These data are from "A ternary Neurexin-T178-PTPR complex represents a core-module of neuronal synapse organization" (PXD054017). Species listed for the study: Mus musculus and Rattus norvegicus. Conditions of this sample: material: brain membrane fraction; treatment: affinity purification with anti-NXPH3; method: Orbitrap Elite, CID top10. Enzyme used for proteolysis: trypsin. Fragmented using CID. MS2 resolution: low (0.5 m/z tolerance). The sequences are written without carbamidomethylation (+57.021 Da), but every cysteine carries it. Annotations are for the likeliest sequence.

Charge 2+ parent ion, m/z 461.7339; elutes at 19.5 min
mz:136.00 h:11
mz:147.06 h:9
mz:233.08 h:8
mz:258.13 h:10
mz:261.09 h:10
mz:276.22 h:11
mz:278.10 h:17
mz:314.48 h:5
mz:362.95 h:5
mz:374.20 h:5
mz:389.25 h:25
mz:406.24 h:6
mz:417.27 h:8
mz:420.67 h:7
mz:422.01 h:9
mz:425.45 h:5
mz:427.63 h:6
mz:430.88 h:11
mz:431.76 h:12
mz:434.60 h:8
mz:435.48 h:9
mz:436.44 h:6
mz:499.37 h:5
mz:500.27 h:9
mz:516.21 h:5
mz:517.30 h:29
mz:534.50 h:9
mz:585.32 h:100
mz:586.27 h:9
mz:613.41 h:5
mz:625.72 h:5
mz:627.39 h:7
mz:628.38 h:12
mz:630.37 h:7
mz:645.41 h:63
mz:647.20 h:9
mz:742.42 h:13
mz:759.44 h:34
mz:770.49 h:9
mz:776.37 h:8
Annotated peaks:
- 147.06: y1
- 258.13: y2-H2O
- 261.09: b2-NH3
- 276.22: y2
- 278.10: b2
- 389.25: y3
- 406.24: b3
- 499.37: y4-H2O
- 500.27: y4-NH3
- 516.21: b4-H2O
- 517.30: y4
- 627.39: y5-H2O
- 628.38: y5-NH3
- 630.37: b5-NH3
- 645.41: y5
- 647.20: b5
- 742.42: y6-NH3
- 759.44: y6
- 776.37: b6
Putative IDs:
1. YNQQLEK, probability 99%
Precursor error: -2.5 ppm | Share of listed intensity explained: 53% | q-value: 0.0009 | Source protein: ERC protein 2 (Erc2, Q6PH08) | Location: 770-776 | Species: Mus musculus